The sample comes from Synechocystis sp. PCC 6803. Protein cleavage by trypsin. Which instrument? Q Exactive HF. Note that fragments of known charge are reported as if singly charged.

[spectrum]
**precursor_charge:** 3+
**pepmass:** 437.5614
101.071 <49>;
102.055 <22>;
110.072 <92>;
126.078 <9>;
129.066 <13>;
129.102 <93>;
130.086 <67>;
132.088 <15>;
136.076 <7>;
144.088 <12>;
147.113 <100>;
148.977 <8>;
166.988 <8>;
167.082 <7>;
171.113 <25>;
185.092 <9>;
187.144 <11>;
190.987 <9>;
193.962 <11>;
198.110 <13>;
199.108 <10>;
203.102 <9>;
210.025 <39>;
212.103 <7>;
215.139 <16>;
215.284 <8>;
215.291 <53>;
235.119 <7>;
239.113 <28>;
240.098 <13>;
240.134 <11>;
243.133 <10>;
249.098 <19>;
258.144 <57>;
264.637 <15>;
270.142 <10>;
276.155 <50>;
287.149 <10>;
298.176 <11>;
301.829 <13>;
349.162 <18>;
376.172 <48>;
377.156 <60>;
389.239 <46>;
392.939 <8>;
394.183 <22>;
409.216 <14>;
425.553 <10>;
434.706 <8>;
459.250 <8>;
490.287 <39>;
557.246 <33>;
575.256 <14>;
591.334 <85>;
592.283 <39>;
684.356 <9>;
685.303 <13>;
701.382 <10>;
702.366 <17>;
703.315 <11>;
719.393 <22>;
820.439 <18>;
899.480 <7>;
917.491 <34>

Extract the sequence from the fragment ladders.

From precursor m/z 437.5614 and charge 3+, the neutral mass comes to 1309.662 Da.

From a start of water plus a proton (19.018), the y ions read from the C-terminal end:
y1 147.113: +128.095 = K
y2 276.155: +129.042 = E
y3 389.239: +113.084 = L/I
y4 490.287: +101.048 = T
y5 591.334: +101.047 = T
y6 719.393: +128.059 = Q
y7 820.439: +101.046 = T
y8 917.491: +97.052 = P
Last y ion to MH+: 393.18 = residues left unassigned

b series, N-terminal end first, starting from the mass of a proton (1.007):
b(n) 394.183: +393.176 = residues left unassigned
b(n) 592.283: +198.100 = tentatively P + T, order unknown

These steps get as far as <393.176>PTQTTLEK, leaving the gaps open. Each L may be isoleucine.

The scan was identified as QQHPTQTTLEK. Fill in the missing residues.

QQH weighs 393.176, for the gap of 393.176.
The whole peptide comes to 1309.663 Da, against 1309.662 measured.

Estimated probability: 99%
Fragment matches:
101.071,a1
102.055,imm. E
110.072,imm. H
129.102,y1-H2O
130.086,y1-NH3
147.113,y1
171.113,int PT-CO
185.092,int TT-H2O
187.144,int TL-CO
199.108,int PT
203.102,int TT
215.139,int TL
235.119,int HP
239.113,b2-H2O
240.098,b2-NH3
243.133,int LE
258.144,y2-H2O
276.155,y2
376.172,b3-H2O
377.156,b3-NH3
389.239,y3
394.183,b3
459.250,y8^2
490.287,y4
575.256,b5-NH3
591.334,y5
592.283,b5
701.382,y6-H2O
702.366,y6-NH3
703.315,b6-NH3
719.393,y6
820.439,y7
899.480,y8-H2O
917.491,y8